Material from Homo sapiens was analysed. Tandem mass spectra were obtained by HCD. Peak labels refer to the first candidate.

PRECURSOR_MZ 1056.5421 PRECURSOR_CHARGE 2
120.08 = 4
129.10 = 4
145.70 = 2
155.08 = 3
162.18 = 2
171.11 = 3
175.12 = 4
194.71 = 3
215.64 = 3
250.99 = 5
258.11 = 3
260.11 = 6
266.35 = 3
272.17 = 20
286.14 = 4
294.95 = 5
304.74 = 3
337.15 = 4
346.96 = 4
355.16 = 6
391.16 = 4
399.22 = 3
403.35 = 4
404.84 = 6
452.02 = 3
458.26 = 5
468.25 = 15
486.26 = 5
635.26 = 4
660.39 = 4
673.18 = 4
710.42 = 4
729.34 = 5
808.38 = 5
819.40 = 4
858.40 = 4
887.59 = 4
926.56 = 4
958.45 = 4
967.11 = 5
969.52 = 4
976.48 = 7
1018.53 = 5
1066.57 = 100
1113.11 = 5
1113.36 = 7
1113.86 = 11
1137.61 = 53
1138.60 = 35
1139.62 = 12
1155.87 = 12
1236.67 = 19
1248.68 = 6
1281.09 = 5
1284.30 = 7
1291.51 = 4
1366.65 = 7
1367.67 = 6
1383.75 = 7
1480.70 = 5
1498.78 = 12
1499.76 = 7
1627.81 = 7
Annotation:
175.12 → y1 +R
272.17 → y2 +P
969.52 → y9
1066.57 → y10 +P
1137.61 → y11 +A
1236.67 → y12 +V
1383.75 → y13 +F
1498.78 → y14 +D
286.14 → b3 +SPT
486.26 → b5 +SL
729.34 → b7 +QD
355.16 → b4-H2O
468.25 → b5-H2O
858.40 → b8-H2O
958.45 → b9-NH3
458.26 → a5
155.08 → internal PG
171.11 → internal VA
399.22 → internal PTSL
120.08 → F immonium
Matches:
1. SPTSLQDFVAPGPMAELVPR (99%)
Modified residues: none | Elemental formula: C94H150N24O29S | Precursor error: -1.2 ppm | Intensity explained: 53% | Source protein: Pleckstrin homology domain-containing family G member 5 (PLEKHG5, O94827) | Organism: Homo sapiens | Observed mass: 2111.070 Da | Order not shown by the fragments: S1-T3, S4-L5, G12-V18